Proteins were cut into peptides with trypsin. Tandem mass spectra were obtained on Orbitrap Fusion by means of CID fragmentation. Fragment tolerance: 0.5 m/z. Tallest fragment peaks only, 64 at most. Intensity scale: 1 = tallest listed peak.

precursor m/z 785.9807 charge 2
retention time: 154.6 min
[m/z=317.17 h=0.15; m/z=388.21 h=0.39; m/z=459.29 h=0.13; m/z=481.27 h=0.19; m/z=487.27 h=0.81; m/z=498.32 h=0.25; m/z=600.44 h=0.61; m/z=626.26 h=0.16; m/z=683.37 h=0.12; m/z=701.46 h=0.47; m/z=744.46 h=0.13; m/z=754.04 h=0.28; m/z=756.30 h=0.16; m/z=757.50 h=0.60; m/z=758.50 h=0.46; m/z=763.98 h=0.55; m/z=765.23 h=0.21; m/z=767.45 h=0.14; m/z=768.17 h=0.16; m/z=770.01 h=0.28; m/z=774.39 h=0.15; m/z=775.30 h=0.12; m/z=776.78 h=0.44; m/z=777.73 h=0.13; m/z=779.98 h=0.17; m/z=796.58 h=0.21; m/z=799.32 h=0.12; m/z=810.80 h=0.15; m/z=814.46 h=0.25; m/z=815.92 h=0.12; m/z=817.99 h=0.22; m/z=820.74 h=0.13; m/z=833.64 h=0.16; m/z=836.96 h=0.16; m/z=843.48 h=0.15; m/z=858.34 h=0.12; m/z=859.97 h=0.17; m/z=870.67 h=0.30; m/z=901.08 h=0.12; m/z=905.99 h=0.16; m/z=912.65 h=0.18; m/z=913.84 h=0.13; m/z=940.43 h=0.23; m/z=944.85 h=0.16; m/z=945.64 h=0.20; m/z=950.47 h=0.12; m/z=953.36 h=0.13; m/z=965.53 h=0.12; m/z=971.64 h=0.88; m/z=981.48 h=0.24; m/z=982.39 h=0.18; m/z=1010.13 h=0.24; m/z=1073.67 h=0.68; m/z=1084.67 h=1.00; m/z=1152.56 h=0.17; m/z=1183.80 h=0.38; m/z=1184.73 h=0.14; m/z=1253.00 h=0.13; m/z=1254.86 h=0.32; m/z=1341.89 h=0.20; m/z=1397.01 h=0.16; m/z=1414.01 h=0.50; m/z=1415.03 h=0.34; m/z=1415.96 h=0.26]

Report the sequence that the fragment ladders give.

Neutral mass 1569.947 Da (precursor m/z 785.9807, 2+).

The y ladder begins at 19.018 (water plus a proton) and is read from the C-terminus:
y ion 498.32: +479.30 = a gap, not read here
y ion 757.50: +259.18 = a gap consistent with C(+57.02) + V, or M + Q
y ion 870.67: +113.17 = L/I
y ion 971.64: +100.97 = T
y ion 1084.67: +113.03 = L/I
y ion 1183.80: +99.13 = V
y ion 1254.86: +71.06 = A
MH+ exceeds the last y ion by 316.09, corresponding to S with the terminal +229.16

The b ladder begins at 1.007 (a proton) and is read from the N-terminus:
b1 317.17: +316.16 = S with the terminal +229.16
b2 388.21: +71.04 = A
b3 487.27: +99.06 = V
b4 600.44: +113.17 = L/I
b5 701.46: +101.02 = T
b6 814.46: +113.00 = L/I
b7 945.64: +131.18 = M
b8 1073.67: +128.03 = Q
b ion 1397.01: +323.34 = a gap consistent with C(+57.02) + Y, or H + W
Going from the last b ion to the whole peptide (MH+ minus water): 155.93 = R

These singly charged ions give only part of the sequence: [+229.1629]-SAVLTLMQ[323.34 Da]R. L is written for L/I.

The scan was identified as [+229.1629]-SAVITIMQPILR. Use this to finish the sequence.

The gap of 323.34 is PIL, calculated 323.221.
Peptide mass: 1569.948 Da (calculated).

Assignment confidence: 0.99
Annotated peaks: 317.17 [b1] | 388.21 [b2] | 459.29 [a3] | 487.27 [b3] | 498.32 [y4] | 600.44 [b4] | 701.46 [b5] | 757.50 [y6] | 776.78 [parent-H2O²⁺] | 796.58 [b6-H2O] | 814.46 [b6] | 870.67 [y7] | 945.64 [b7] | 971.64 [y8] | 1073.67 [b8] | 1084.67 [y9] | 1183.80 [y10] | 1184.73 [y10 13C] | 1254.86 [y11] | 1397.01 [b11]